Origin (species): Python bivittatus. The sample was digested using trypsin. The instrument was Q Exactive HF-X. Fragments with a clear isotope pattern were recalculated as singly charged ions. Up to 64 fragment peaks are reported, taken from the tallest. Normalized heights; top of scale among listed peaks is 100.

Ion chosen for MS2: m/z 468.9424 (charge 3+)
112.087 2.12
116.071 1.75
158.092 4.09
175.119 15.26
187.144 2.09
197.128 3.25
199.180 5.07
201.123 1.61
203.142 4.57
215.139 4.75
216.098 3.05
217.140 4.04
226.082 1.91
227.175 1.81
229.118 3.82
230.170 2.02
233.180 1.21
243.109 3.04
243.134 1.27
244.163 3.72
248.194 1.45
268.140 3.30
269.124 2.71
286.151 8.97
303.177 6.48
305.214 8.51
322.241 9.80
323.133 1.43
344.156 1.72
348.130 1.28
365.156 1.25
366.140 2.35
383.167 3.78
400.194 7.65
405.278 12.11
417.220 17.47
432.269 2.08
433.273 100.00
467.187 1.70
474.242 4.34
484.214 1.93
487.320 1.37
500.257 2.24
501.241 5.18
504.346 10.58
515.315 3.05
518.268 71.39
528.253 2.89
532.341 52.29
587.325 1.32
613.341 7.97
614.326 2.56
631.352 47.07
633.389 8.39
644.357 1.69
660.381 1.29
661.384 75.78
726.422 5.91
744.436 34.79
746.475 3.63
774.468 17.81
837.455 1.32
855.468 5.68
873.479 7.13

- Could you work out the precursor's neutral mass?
  1403.805 Da = 3 × (m/z − 1.00728).

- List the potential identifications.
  {"[TMTpro]-QVELLTNQR": "99%"}

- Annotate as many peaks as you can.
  {"112.087": "imm(R-NH3)", "158.092": "y1-NH3", "175.119": "y1", "187.144": "int(LT-CO)", "197.128": "int(LT-H2O)", "199.180": "int(LL-CO)", "201.123": "int(VE-CO)", "215.139": "int(LT)", "216.098": "int(TN)", "227.175": "int(LL)", "229.118": "int(VE)", "243.109": "int(NQ)", "243.134": "int(EL)", "286.151": "y2-NH3", "303.177": "y2", "305.214": "whole tag", "344.156": "int(TNQ)", "400.194": "y3-NH3", "405.278": "a1", "417.220": "y3", "433.273": "b1", "500.257": "y4-H2O", "501.241": "y4-NH3", "504.346": "a2", "515.315": "b2-NH3", "518.268": "y4", "532.341": "b2", "613.341": "y5-H2O", "614.326": "y5-NH3", "631.352": "y5", "633.389": "a3", "644.357": "b3-NH3", "661.384": "b3", "726.422": "y6-H2O", "744.436": "y6", "746.475": "a4", "774.468": "b4", "855.468": "y7-H2O", "873.479": "y7"}

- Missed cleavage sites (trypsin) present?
  None.

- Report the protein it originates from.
  Desmin (DES, A0A9F2KTA2), residues 154 to 162.